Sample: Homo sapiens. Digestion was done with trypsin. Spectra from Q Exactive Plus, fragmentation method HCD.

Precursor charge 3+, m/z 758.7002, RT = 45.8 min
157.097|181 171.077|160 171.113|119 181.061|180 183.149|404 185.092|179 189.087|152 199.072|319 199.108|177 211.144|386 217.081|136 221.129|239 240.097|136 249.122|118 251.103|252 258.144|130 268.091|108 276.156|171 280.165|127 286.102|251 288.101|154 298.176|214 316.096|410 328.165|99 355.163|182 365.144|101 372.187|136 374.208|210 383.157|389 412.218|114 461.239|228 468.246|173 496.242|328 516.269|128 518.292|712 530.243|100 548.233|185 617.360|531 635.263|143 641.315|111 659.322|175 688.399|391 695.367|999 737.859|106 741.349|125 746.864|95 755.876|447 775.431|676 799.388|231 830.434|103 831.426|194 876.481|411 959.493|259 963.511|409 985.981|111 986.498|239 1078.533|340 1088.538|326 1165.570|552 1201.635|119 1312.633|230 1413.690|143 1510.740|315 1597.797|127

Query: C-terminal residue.
Lysine, written K.

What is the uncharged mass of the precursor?
2273.079 Da, the result of (m/z minus 1.00728) times 3.

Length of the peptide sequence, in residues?
20 residues.

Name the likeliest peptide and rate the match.
ESSPLYSPTFSDSTSAVK(+114.04)EK (99%)

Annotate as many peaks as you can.
y2 276.156, y3 518.292, y4 617.360, y5 688.399, y6 775.431, y7 876.481, y8 963.511, y9 1078.533, y10 1165.570, y11 1312.633, y12 1413.690, y13 1510.740, y13²⁺ 755.876, y14²⁺ 799.388, y17²⁺ 985.981, b2 217.081, y2-H2O 258.144, y13-H2O²⁺ 746.864, b2-H2O 199.072, b3-H2O 286.102, b4-H2O 383.157, b5-H2O 496.242, a2 189.087, int SP-CO 157.097, int AV 171.113, int PL-CO 183.149, int SP 185.092, int PT 199.108, int PL 211.144, int TF-CO 221.129, int TF 249.122, int YS 251.103, int SPL-H2O 280.165, int SPL 298.176, int K(+114.04)E 372.187, int PLY 374.208, int SPLY 461.239, int PTFSD 548.233, int PTFSDS 635.263

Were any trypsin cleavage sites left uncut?
None present.

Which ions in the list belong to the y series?
y2, y3, y4, y5, y6, y7, y8, y9, y10, y11, y12, y13, y14 and y17.

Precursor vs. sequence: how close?
The expected m/z is 758.6973, making the error +3.9 ppm.

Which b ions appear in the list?
b2.